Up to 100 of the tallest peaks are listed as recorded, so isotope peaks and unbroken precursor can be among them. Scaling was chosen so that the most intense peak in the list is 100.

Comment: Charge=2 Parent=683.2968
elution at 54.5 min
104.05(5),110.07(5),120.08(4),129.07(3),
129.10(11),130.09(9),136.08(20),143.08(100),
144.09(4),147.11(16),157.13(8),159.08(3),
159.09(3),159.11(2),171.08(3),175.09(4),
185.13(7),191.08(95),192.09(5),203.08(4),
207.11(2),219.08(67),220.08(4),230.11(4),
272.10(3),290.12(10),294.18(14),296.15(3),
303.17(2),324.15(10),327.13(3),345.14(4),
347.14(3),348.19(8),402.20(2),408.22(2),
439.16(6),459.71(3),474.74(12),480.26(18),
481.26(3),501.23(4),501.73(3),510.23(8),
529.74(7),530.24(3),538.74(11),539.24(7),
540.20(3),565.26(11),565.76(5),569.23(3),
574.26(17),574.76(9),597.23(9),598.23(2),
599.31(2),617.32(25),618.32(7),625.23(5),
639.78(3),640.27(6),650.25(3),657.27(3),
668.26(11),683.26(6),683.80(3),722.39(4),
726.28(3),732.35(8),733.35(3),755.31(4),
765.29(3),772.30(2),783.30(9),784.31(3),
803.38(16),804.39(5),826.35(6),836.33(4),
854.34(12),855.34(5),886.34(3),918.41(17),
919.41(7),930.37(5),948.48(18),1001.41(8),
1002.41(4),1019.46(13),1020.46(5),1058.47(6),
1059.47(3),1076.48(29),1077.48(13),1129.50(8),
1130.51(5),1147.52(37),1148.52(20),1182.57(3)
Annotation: y1 (147.11) | y2 (294.18) | y3 (480.26) | y4 (617.32) | y5 (732.35) | y6 (803.38) | y6 2+ (402.20) | y7 (918.41) | y7 2+ (459.71) | y8 (1019.46) | y9 (1076.48) | y9 2+ (538.74) | y10 (1147.52) | y10 2+ (574.26) | y11 2+ (639.78) | b2 (219.08) | b3 (290.12) | b4 (347.14) | b9 (886.34) | y1-H2O (129.10) | y1-NH3 (130.09) | y4-H2O (599.31) | y8-H2O 2+ (501.23) | y9-H2O (1058.47) | y9-H2O 2+ (529.74) | y10-H2O (1129.50) | y10-H2O 2+ (565.26) | b3-H2O (272.10) | a2 (191.08) | int(AG) (129.07) | int(GT) (159.08) | int(MA-CO) (175.09) | int(MA) (203.08) | int(AGT) (230.11) | int(HW-CO) (296.15) | int(HW) (324.15) | int(AGTD) (345.14) | immonium M (104.05) | immonium H (110.07) | immonium F (120.08) | immonium W (159.09) | a2 13C (192.09) | b2 13C (220.08) | y3 13C (481.26) | y8-H2O 2+ 13C (501.73) | y9-H2O 2+ 13C (530.24) | y9 2+ 13C (539.24) | y10-H2O 2+ 13C (565.76) | y10 2+ 13C (574.76) | y4 13C (618.32) | y5 13C (733.35) | y6 13C (804.39) | y7 13C (919.41) | y9-H2O 13C (1059.47) | y9 13C (1077.48) | y10-H2O 13C (1130.51) | y10 13C (1148.52)
Leading candidate: SMAGTDADHWFK
Chance of being right: 99%
Elemental formula: C60H84N16O19S
Precursor error: -2.1 ppm
Share of listed intensity explained: 65%
From protein: Aminopeptidase (PBR_2509, D8DZE9)
Neutral mass: 1364.579 Da

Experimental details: The sample is from Segatella baroniae B14. Digested with trypsin. Recorded with HCD fragmentation (instrument: Q Exactive HF).